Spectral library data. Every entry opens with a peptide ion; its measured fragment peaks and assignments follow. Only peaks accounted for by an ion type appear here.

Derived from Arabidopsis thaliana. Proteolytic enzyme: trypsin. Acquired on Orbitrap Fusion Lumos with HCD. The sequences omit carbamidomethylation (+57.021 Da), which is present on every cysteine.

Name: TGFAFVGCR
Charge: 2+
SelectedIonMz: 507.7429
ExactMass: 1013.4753
MZ: [120.081, 175.118, 638.307, 709.344, 491.239, 392.174, 159.076, 306.144, 375.144, 158.091, 131.081]
intensity: [100, 45, 42, 39, 27, 18, 12, 10, 9, 8, 7]
ann: ["Imm-F", "y1", "y5", "y6", "y4", "y3", "b2", "b3", "y3-NH3", "y1-NH3", "a2"]
Confidence: fairly high

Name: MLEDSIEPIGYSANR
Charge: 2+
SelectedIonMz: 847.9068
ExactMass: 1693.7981
MZ: [877.451, 217.136, 1006.495, 667.315, 245.131, 175.119, 1119.584, 1321.638, 1206.609, 136.075, 243.133, 374.170, 360.197]
intensity: [100, 47, 46, 22, 18, 18, 16, 15, 14, 10, 8, 7, 6]
ann: ["y8", "a2", "y9", "y6", "b2", "y1", "y10", "y12", "y11", "Imm-Y", "internal LE", "b3", "y3"]
Confidence: high

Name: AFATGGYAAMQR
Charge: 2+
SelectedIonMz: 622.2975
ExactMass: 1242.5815
MZ: [853.397, 191.117, 219.112, 954.444, 1025.481, 576.291, 120.081, 796.377, 505.251, 136.075, 175.118, 739.359, 290.149, 504.237, 1007.467, 173.092, 434.216, 216.097, 286.148, 159.077, 155.081, 145.097]
intensity: [100, 95, 87, 78, 58, 53, 50, 40, 29, 29, 27, 18, 18, 16, 12, 12, 11, 8, 7, 7, 6, 5]
ann: ["y8", "a2", "b2", "y9", "y10", "y5", "Imm-F", "y7", "y4", "Imm-Y", "y1", "y6", "b3", "y10-H2O^2", "y10-H2O", "internal AT", "y3", "internal TGG", "y2-NH3", "internal TG", "internal AT-H2O", "internal AT-CO"]
Confidence: high